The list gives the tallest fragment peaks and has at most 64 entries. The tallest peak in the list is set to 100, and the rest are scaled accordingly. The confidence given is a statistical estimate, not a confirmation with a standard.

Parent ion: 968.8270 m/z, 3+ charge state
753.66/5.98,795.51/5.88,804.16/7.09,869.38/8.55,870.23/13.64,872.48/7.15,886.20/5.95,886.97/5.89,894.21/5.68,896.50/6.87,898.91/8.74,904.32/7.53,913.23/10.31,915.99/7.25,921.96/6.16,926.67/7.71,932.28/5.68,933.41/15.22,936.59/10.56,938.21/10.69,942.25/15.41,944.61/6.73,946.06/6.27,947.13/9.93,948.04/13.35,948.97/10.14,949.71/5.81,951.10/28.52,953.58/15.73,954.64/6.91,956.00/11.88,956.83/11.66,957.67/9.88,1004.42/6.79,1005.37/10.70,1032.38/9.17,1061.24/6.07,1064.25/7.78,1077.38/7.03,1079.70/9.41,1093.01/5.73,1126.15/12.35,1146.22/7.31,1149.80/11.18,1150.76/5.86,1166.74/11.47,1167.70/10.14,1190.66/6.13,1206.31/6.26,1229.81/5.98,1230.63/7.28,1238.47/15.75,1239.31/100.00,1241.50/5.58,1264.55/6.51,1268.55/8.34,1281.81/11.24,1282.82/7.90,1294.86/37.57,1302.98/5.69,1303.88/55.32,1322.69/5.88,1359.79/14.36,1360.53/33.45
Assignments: 1079.70 y10; 1166.74 y11; 1281.81 y12; 1238.47 y24++; 1359.79 y26++; 870.23 b16++; 1093.01 b21++; 1149.80 b22++; 1206.31 b23++; 948.04 b18-H2O++; 869.38 y25+++ or a7; 1167.70 y11 13C; 1282.82 y12 13C
Top hit: K(+58.01)IEPELEGSSAVTSHDSSTNGLISFIK 75%
Neutral mass: 2903.459 Da

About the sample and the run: The analysed material came from Mus musculus. Proteins were proteolysed with trypsin. Spectra were acquired by CID fragmentation; the instrument was LTQ Orbitrap Elite. Fragment tolerance: 0.5 m/z.